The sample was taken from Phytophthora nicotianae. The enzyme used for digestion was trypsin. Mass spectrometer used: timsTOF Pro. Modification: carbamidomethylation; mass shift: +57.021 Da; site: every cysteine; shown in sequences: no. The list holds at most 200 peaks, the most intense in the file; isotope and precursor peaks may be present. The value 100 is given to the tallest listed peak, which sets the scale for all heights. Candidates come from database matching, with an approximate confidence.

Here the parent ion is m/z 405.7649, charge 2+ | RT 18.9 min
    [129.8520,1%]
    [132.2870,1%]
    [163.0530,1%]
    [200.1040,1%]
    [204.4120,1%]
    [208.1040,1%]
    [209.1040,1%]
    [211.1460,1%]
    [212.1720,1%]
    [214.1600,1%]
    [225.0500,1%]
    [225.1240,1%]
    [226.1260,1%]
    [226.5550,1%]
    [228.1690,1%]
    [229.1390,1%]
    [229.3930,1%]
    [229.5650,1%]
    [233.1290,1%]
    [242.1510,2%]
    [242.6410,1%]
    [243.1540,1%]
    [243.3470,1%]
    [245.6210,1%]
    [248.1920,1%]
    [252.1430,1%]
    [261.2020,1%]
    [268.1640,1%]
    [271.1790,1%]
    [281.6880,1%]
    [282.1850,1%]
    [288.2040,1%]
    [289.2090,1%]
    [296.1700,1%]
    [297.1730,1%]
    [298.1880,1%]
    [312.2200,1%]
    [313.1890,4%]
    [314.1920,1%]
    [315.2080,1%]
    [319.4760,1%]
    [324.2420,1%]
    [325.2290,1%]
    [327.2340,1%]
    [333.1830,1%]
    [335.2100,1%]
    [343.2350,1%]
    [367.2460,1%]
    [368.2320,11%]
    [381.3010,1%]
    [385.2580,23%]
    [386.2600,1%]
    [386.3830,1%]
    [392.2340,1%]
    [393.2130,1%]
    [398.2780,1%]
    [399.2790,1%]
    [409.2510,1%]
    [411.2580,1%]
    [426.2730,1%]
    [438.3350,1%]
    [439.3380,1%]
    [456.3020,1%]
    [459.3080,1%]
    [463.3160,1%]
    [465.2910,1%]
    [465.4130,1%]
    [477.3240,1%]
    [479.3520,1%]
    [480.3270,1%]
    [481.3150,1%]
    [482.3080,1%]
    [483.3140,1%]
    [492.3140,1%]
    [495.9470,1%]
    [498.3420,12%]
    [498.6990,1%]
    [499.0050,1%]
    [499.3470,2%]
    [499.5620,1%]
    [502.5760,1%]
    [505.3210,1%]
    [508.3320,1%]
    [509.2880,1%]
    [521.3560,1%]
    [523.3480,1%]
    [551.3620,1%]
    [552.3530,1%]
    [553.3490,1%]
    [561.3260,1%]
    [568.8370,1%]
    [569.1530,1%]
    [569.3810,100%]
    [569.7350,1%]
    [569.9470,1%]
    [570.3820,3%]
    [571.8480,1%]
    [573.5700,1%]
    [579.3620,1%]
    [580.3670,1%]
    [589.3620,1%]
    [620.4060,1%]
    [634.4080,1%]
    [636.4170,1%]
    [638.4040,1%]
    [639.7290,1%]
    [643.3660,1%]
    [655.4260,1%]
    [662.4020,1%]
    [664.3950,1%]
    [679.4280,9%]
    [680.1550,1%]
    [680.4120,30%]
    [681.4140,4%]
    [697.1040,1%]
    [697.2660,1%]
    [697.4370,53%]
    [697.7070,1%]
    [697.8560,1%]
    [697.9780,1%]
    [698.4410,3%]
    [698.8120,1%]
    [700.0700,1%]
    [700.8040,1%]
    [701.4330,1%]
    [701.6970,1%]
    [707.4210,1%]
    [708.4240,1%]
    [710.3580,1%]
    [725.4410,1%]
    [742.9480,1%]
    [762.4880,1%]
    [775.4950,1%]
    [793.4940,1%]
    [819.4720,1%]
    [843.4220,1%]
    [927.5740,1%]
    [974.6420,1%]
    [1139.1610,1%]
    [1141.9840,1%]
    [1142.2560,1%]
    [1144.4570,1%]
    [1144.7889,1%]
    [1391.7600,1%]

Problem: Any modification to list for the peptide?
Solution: No modifications to list.

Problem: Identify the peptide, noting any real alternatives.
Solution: IQAIPLR
Confidence: secure, 99%

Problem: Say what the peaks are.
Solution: 200.1040 QA internal, 211.1460 IP internal, 225.1240 b2-17, 226.1260 b2-17 isotope, 242.1510 b2, 243.1540 b2 isotope, 271.1790 y2-17, 282.1850 AIP internal, 288.2040 y2, 289.2090 y2 isotope, 313.1890 b3, 314.1920 b3 isotope, 367.2460 y3-18, 368.2320 y3-17, 385.2580 y3, 386.2600 y3 isotope, 398.2780 a4, 399.2790 a4 isotope, 409.2510 b4-17, 426.2730 b4, 481.3150 y4-17, 498.3420 y4, 499.3470 y4 isotope, 505.3210 b5-18, 552.3530 y5-17, 569.3810 y5, 570.3820 y5 isotope, 636.4170 b6, 680.4120 y6-17, 681.4140 y6-17 isotope, 697.4370 y6

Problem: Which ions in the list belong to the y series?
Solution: y2, y3, y4, y5 and y6.